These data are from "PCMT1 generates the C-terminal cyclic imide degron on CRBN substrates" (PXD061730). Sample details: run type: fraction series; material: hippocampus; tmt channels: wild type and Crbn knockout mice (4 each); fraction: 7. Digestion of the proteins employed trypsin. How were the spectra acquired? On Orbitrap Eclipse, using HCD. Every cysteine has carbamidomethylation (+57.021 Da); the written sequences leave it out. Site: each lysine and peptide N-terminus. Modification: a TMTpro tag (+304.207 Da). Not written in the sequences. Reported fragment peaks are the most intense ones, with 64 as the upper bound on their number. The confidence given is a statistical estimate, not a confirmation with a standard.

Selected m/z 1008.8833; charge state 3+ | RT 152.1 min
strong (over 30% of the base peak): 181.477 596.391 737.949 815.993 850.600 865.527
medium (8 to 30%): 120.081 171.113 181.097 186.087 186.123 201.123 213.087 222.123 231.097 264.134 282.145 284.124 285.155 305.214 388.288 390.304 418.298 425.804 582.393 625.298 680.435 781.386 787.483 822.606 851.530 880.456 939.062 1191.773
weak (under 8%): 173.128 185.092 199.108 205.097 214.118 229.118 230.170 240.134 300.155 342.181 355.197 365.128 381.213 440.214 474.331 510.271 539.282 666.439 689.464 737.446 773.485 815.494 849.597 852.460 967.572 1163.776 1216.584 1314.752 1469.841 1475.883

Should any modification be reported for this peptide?
The answer is no.

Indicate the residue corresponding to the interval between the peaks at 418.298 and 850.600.
The residue mass of lysine (K) with a TMTpro tag is 432.302, which matches the gap of 432.302.

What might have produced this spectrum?
LKPPFPADVGVFGCPTTVANVET [confident, 99%]

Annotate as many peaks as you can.
120.081 imm F | 171.113 internal-VA | 173.128 internal-TV-28 | 181.097 internal-PT-18 | 186.087 internal-AN | 186.123 internal-NV-28 | 199.108 internal-PT | 201.123 internal-TV | 205.097 internal-FG | 214.118 internal-NV | 229.118 internal-VE | 231.097 y2-18 | 282.145 internal-PTT-18 | 284.124 internal-PAD | 285.155 internal-VAN | 300.155 internal-PTT | 305.214 cleaved tag | 342.181 internal-PPF | 365.128 internal-FGC | 390.304 a1 | 418.298 b1 | 425.804 b2^2 | 440.214 internal-PADVG | 474.331 b3^2 | 510.271 internal-PPFPA | 539.282 internal-PADVGV | 596.391 b5^2 | 625.298 internal-PPFPAD | 680.435 b7^2 | 737.949 b8^2 | 787.483 b9^2 | 815.993 b10^2 | 822.606 a2 | 850.600 b2 | 865.527 b11^2 | 939.062 b12^2 | 967.572 b13^2 | 1163.776 a5 | 1191.773 b5

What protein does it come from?
NADH dehydrogenase [ubiquinone] flavoprotein 1, mitochondrial (NDUFV1, P49821, Homo sapiens), residues 225 to 247 (other genes whose proteins hold it: 1).

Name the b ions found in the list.
b1, b2, b3, b5, b7, b8, b9, b10, b11, b12 and b13.

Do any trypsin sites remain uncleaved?
No.